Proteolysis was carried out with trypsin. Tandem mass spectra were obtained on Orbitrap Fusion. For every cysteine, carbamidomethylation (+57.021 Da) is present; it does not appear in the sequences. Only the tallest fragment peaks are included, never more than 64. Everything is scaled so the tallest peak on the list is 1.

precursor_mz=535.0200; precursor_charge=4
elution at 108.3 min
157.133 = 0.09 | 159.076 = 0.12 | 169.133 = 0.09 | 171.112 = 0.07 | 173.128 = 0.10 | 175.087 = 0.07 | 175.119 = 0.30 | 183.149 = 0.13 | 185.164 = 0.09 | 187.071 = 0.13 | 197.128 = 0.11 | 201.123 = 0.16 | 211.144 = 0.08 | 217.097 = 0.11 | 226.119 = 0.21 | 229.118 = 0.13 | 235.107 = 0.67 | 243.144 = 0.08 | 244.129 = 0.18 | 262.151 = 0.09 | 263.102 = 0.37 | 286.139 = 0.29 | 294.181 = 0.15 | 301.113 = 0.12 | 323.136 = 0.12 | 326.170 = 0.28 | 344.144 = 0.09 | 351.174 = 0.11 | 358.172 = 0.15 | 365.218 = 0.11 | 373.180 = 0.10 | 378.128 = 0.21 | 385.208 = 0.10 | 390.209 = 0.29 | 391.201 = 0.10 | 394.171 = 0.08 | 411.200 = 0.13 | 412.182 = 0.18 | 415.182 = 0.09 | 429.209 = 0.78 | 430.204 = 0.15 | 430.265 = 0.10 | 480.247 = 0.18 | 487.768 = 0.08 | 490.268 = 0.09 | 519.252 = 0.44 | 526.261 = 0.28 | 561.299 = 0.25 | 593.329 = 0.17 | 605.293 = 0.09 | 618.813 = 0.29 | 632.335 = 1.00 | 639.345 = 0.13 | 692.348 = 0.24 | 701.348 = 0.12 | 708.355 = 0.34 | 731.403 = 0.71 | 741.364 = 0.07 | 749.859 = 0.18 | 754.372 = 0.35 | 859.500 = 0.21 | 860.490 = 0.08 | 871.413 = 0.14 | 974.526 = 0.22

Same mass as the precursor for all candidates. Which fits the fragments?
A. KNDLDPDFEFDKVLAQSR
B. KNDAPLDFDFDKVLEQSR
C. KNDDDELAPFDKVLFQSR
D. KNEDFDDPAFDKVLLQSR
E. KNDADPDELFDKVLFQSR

(B)
Matches (b and y ions) = 5 for A, 19 for B, 5 for C, 4 for D and 6 for E.

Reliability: almost certain, 99%
Ion assignments:
  159.076 internal-DA-CO
  175.119 y1
  183.149 internal-PL-CO
  187.071 internal-DA
  201.123 internal-LD-CO
  211.144 internal-PL
  226.119 b2-NH3
  229.118 internal-LD
  235.107 internal-DF-CO
  243.144 b2
  244.129 internal-DK
  262.151 y2
  263.102 internal-DF
  301.113 internal-NDA
  326.170 internal-PLD
  358.172 b3
  373.180 y3-NH3
  378.128 internal-DFD
  390.209 y3
  411.200 b4-H2O
  412.182 b4-NH3
  429.209 b4
  487.768 y8++
  490.268 internal-FDKV
  519.252 y4
  526.261 b5
  561.299 y9++
  618.813 y10++
  632.335 y5
  639.345 b6
  692.348 y11++
  731.403 y6
  749.859 y12++
  754.372 b7
  859.500 y7
  974.526 y8